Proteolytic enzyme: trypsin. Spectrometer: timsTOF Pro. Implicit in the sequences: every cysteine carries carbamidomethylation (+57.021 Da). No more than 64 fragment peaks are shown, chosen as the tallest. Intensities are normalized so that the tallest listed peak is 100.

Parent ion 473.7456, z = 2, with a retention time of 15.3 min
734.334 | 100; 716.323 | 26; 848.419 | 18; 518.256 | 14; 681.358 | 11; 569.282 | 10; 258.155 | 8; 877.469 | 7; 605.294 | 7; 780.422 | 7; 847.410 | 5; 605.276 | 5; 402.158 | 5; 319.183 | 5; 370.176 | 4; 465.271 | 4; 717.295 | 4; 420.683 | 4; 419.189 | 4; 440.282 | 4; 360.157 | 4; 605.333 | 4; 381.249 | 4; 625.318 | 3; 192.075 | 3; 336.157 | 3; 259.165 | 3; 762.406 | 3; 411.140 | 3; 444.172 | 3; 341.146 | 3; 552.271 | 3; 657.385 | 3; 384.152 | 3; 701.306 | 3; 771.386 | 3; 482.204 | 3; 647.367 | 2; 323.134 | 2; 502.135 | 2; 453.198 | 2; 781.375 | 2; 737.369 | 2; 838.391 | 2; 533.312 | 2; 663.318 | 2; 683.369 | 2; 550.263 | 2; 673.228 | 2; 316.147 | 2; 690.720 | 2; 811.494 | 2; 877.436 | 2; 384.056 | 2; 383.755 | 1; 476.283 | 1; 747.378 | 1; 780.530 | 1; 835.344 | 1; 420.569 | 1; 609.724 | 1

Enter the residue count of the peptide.
8 amino acid residues.

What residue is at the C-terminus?
Arginine, i.e. R.

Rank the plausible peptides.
{"VIESVEDR": "firm"}

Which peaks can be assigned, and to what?
- y3-NH3+, 402.158
- y3+, 419.189
- y4+, 518.256
- y5+, 605.294
- y6-H2O+, 716.323
- y6-NH3+, 717.295
- y6+, 734.334
- y7+, 847.410

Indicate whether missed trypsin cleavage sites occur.
None.

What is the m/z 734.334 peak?
m/z 734.334 is y6+: the last 6 residues (ESVEDR), charge 1+.

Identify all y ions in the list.
y3, y4, y5, y6 and y7.